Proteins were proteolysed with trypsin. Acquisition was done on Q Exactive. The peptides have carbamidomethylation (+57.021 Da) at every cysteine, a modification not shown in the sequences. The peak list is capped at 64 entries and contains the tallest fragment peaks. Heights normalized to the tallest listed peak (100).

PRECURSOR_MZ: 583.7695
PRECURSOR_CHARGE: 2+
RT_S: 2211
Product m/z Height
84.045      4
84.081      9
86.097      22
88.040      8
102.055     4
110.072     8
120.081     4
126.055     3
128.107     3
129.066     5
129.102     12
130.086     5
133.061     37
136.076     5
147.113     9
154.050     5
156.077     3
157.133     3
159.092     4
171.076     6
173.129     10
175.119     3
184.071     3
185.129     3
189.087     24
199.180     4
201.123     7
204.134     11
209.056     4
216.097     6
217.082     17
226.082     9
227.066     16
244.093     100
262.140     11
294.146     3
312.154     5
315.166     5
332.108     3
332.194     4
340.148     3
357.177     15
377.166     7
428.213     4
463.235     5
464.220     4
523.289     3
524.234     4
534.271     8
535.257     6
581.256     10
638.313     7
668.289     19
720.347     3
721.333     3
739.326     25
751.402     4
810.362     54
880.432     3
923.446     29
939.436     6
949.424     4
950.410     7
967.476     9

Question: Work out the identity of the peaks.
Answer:
84.05: imm Q-NH3
84.08: imm K-NH3
86.10: imm L/I
88.04: a1
120.08: imm F
129.10: y1-H2O
130.09: y1-NH3
147.11: y1
157.13: int(IA-CO)
185.13: int(IA)
216.10: a2
226.08: b2-H2O
227.07: b2-NH3
244.09: b2
262.14: y2
340.15: b3-NH3
357.18: b3
377.17: y3
428.21: b4
524.23: y4
581.26: y5
668.29: y6
739.33: y7
810.36: y8
923.45: y9

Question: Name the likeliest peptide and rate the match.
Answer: DQIAASGFDDK - 0.99